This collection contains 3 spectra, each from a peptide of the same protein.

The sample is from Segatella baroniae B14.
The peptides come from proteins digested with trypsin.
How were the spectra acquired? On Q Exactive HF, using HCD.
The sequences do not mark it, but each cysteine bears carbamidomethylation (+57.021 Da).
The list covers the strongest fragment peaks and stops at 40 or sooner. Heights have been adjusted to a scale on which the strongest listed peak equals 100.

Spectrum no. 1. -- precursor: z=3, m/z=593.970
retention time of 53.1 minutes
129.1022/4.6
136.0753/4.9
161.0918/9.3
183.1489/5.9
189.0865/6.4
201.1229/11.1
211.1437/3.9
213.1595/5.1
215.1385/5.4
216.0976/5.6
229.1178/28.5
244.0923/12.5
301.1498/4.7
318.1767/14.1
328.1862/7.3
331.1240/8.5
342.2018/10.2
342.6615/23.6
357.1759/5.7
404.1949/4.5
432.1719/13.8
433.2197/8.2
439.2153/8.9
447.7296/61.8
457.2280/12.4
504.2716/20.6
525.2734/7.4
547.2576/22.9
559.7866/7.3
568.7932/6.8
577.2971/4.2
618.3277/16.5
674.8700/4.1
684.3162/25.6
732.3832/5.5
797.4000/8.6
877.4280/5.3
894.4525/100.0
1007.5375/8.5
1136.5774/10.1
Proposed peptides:
1. TSQDIVEIPIHNGSGGR [0.99]
Interpreted peaks: 161.0918 a2, 183.1489 int IP-CO, 189.0865 b2, 201.1229 int DI-CO, 211.1437 int IP, 213.1595 int IV, 216.0976 int SQ, 229.1178 int DI, 244.0923 int QD, 328.1862 int DIV, 331.1240 int SQD, 342.2018 int IVE, 342.6615 y7++, 357.1759 int QDI, 432.1719 b4, 439.2153 y9-NH3++, 447.7296 y9++, 457.2280 int DIVE, 504.2716 y10++, 547.2576 y6, 559.7866 y11-H2O++, 568.7932 y11++, 618.3277 y12++, 674.8700 y13++, 684.3162 y7, 732.3832 y14++, 797.4000 y8, 877.4280 y9-NH3, 894.4525 y9, 1007.5375 y10, 1136.5774 y11

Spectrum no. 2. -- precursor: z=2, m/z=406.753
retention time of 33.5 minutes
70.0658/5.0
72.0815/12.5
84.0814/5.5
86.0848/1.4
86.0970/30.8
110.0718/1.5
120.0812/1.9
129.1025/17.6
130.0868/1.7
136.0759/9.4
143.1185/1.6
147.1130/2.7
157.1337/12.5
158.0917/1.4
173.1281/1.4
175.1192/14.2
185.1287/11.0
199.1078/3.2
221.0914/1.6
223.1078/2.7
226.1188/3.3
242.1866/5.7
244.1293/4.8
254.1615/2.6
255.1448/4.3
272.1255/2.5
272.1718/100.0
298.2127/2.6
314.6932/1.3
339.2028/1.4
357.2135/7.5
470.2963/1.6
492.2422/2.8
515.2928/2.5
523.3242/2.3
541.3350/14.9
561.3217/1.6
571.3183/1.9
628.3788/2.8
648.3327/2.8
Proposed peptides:
1. ALIKDPR [0.95]
Interpreted peaks: 70.0658 immonium P, 84.0814 immonium K-NH3, 86.0970 immonium L/I, 157.1337 a2, 158.0917 y1-NH3, 175.1192 y1, 185.1287 b2, 242.1866 int IK, 244.1293 int KD, 254.1615 y2-H2O, 255.1448 y2-NH3, 272.1718 y2, 298.2127 b3, 314.6932 y5++, 357.2135 int IKD, 470.2963 int LIKD, 515.2928 y4, 523.3242 b5-H2O, 541.3350 b5, 628.3788 y5

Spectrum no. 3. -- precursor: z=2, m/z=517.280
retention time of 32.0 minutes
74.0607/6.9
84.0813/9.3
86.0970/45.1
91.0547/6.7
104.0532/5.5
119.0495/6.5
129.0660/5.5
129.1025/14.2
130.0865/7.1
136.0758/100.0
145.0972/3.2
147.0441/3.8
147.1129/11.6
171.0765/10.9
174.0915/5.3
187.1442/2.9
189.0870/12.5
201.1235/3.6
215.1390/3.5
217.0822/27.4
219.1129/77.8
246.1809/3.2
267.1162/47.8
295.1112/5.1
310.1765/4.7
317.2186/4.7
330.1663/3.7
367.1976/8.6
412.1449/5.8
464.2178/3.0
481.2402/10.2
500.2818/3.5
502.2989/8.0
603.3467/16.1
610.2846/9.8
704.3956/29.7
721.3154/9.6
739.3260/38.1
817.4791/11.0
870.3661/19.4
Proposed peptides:
1. TDITTGQAVK [0.99]
Interpreted peaks: 74.0607 a1, 84.0813 immonium K-NH3, 86.0970 immonium L/I, 129.1025 y1-H2O, 130.0865 y1-NH3, 147.1129 y1, 189.0870 a2, 217.0822 b2, 246.1809 y2, 317.2186 y3, 330.1663 b3, 502.2989 y5, 603.3467 y6, 704.3956 y7, 817.4791 y8

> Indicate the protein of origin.
Uncharacterized protein (PBR_1252, D8DTK1).

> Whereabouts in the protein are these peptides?
ALIKDPR (229-235), TSQDIVEIPIHNGSGGR (343-359), TDITTGQAVK (385-394).

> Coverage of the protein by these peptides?
Coverage: 34 of 410 residues, 8%.